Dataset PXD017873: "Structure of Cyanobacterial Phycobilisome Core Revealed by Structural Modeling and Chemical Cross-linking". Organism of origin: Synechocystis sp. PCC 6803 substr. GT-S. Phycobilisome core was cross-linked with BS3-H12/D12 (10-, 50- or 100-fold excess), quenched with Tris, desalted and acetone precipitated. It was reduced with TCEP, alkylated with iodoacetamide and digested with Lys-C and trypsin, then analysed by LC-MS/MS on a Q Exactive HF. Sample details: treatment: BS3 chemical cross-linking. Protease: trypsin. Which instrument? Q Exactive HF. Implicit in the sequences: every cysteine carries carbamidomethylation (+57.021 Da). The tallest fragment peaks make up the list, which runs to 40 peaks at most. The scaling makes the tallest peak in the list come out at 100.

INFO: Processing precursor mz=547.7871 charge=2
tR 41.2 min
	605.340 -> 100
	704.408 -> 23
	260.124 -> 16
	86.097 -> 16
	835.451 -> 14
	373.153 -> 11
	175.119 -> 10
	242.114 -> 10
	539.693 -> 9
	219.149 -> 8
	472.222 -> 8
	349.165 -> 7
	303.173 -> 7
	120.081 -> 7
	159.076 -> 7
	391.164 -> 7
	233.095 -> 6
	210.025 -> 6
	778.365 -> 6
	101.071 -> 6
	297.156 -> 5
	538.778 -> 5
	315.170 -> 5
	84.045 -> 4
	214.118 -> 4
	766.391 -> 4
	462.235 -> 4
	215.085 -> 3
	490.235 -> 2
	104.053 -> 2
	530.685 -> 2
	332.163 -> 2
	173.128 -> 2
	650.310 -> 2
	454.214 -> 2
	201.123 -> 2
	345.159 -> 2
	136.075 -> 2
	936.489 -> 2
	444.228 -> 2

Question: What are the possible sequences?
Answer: {"TGTMVPYAVR": "very strong"}

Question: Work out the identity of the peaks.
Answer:
- immonium M, 104.053
- immonium Y, 136.075
- b2+, 159.076
- y1+, 175.119
- int(TM-H2O), 215.085
- int(TM), 233.095
- b3-H2O+, 242.114
- b3+, 260.124
- y5++, 303.173
- int(TMV), 332.163
- b4-H2O+, 373.153
- b4+, 391.164
- a5+, 462.235
- b5-H2O+, 472.222
- b5+, 490.235
- parent-H2O++, 538.778
- y5+, 605.340
- y6+, 704.408
- y7+, 835.451
- y8+, 936.489

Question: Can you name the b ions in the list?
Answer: b2, b3, b4 and b5.

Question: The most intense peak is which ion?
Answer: Peak m/z 605.340 -> y5+: the last 5 residues (PYAVR), charge 1+.

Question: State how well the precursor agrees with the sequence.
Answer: A theoretical m/z of 547.7868 puts the error at +0.6 ppm.